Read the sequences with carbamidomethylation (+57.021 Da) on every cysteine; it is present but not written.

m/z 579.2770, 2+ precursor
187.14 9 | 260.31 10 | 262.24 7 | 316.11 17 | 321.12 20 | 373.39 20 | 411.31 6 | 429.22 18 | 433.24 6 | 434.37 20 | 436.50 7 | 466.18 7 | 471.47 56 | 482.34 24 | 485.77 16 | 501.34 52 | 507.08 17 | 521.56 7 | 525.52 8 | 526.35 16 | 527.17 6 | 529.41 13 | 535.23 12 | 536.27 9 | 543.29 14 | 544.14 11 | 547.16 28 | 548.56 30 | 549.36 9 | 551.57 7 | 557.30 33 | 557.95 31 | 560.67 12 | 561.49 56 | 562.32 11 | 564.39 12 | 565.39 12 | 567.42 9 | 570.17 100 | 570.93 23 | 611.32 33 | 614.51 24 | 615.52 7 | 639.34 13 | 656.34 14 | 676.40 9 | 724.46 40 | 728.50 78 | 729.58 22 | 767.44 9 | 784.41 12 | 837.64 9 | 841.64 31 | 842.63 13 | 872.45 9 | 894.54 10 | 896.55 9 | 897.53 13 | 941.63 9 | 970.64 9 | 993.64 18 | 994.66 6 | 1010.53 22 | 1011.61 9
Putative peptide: (+43.01)-GYGLIEGYDK, fairly high
Mods: carbamylation on the N-terminus | Mass error: -0.5 ppm | Backbone bonds with an ion: 6 of 9 | Taxon: Bacillus subtilis
Peak labels:
ion	m/z
p-H2O++	570.17
y6	724.46
y5	611.32
b5	547.16
y4	482.34
b4	434.37
b3	321.12
b9-H2O	993.64
b5-H2O or y9++	529.41
y8	894.54
b6	676.40
y7	837.64
b8	896.55
y2	262.24
b9-H2O iso1	994.66

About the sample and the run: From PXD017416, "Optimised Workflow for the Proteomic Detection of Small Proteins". Species sampled: Bacillus subtilis subsp. subtilis str. 168. Experimental condition: strain: 168 trp+; material: cells; extract: Lys-C digest; method: LTQ Orbitrap Elite, CID. MS/MS fragmentation: CID. Fragment masses are of low resolution, good to about 0.5 m/z.